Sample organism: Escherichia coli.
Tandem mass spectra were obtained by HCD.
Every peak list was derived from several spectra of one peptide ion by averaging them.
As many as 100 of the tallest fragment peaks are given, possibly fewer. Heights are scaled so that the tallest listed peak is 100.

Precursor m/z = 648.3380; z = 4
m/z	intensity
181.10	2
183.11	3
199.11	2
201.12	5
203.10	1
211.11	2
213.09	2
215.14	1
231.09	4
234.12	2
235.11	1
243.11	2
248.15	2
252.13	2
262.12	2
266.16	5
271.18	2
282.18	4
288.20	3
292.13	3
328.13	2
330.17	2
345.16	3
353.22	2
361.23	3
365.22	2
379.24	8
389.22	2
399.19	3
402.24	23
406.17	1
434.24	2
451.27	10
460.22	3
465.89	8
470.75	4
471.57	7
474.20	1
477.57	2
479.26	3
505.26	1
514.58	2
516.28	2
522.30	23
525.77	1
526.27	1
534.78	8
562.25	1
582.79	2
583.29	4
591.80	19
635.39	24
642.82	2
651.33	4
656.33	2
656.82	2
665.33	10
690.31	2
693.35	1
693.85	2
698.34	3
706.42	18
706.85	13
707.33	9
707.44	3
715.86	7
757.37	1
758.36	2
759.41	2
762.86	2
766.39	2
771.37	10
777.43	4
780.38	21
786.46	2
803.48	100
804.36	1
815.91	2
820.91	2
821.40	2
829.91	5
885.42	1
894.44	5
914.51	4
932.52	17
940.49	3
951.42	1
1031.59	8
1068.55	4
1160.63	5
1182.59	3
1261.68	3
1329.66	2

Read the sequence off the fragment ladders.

A neutral mass of 2589.323 Da follows from the precursor at m/z 648.3380 with charge 4+.

y ladder from the C-terminus, baseline water + proton = 19.018:
y2 288.20: +269.18 = perhaps L/I + R (order unknown)
y3 451.27: +163.07 = Y
y4 522.30: +71.03 = A
y5 635.39: +113.09 = L/I
y6 706.42: +71.03 = A
y7 803.48: +97.06 = P
y8 932.52: +129.04 = E
y9 1031.59: +99.07 = V
y10 1160.63: +129.04 = E
y11 1261.68: +101.05 = T
Last y -> MH+ (whole peptide): 1328.65 = an unresolved gap

With a proton (1.007) as the starting point, the b ladder from the N-terminus reads:
b2 266.16: +265.15 = perhaps H + K (order unknown)
b3 379.24: +113.08 = L/I
b? 777.43: +398.19 = an unresolved gap
b? 940.49: +163.06 = Y
b? 1068.55: +128.06 = Q
b? 1182.59: +114.04 = N
b? 1329.66: +147.07 = F

Reading, N- to C-terminus: <gap 265.15>L<gap 398.19>YQNFTEVEPALAY<gap 269.18> (unresolved stretches are given as masses). I and L are not distinguished.

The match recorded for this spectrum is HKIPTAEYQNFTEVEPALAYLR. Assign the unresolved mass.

The gap of 265.15 is HK, calculated 265.154.
The gap of 398.19 is PTAE, calculated 398.180.
The gap of 269.18 is LR, calculated 269.185.
Whole peptide: calculated 2589.323 Da, measured 2589.323.

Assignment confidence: 0.99
What each peak is:
internal PT-H2O	181.10
internal PT	199.11
internal TE-CO	203.10
internal TE-H2O	213.09
internal TE	231.09
internal NF-CO	234.12
internal AY	235.11
internal QN	243.11
b2-H2O	248.15
internal NF	262.12
b2	266.16
y2-NH3	271.18
internal PAL	282.18
y2	288.20
internal YQ	292.13
internal TEV	330.17
internal PALA	353.22
b3-H2O	361.23
b3	379.24
b7++	389.22
internal PTAE	399.19
y7++	402.24
internal YQN	406.17
y3-NH3	434.24
y3	451.27
b8++	470.75
b12+++	477.57
internal PALAY	516.28
y4	522.30
b9-H2O++	525.77
b9-NH3++	526.27
b9++	534.78
internal PTAEY	562.25
b10-H2O++	582.79
b10-NH3++	583.29
b10++	591.80
y5	635.39
b11-H2O++	656.33
b11-NH3++	656.82
b11++	665.33
internal PTAEYQ	690.31
y6	706.42
b12-H2O++	706.85
b12++	715.86
b7-H2O	759.41
b13-H2O++	771.37
b7	777.43
b13++	780.38
y7-NH3	786.46
y7	803.48
b14-H2O++	820.91
b14-NH3++	821.40
b14++	829.91
b15-H2O++	885.42
b15++	894.44
y8-H2O	914.51
y8	932.52
b8	940.49
y9	1031.59
b9	1068.55
y10	1160.63
b10	1182.59
y11	1261.68
b11	1329.66